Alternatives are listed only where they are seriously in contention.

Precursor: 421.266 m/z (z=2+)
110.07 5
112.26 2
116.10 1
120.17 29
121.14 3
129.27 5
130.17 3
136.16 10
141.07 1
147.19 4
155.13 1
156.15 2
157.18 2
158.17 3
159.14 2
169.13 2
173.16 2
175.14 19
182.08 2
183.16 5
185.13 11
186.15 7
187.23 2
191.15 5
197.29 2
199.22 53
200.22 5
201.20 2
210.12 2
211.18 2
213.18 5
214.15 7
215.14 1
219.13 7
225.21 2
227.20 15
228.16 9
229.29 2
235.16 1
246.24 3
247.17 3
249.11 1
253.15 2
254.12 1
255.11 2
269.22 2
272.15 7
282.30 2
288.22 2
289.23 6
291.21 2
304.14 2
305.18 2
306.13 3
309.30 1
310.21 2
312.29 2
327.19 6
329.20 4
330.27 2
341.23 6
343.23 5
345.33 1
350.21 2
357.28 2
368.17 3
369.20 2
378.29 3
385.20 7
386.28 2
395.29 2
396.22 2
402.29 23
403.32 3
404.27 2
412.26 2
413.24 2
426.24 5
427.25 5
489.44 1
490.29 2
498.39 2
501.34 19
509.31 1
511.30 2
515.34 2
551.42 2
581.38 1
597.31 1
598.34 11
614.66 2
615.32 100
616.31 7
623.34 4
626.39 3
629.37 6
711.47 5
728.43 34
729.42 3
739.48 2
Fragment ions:
615.32 y5
199.22 a2
728.43 y6
402.29 y3
501.34 y4
175.14 y1
227.20 b2
598.34 y5-NH3
385.20 y3-NH3
272.15 y2-NH3
616.31 y5+i
341.23 b3
289.23 y2
711.47 y6-NH3
403.32 y3+i
729.42 y6+i
386.28 y3-NH3+i
Best hit: ILNVLNR
Assignment confidence: 99%
Mods: none; Elemental formula: C37H68N12O10; Bond coverage: 6 of 6; Organism: Salmonella phage; Order not fixed by the main ion series: none

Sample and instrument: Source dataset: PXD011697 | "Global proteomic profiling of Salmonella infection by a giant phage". Sample source (organism): Salmonella phage SPN3US. The sample: material: cells; medium: M9CA medium with glucose. The digestion used trypsin. Data acquired on Orbitrap Fusion Lumos. Low-resolution MS/MS; allow 0.5 m/z on fragment masses.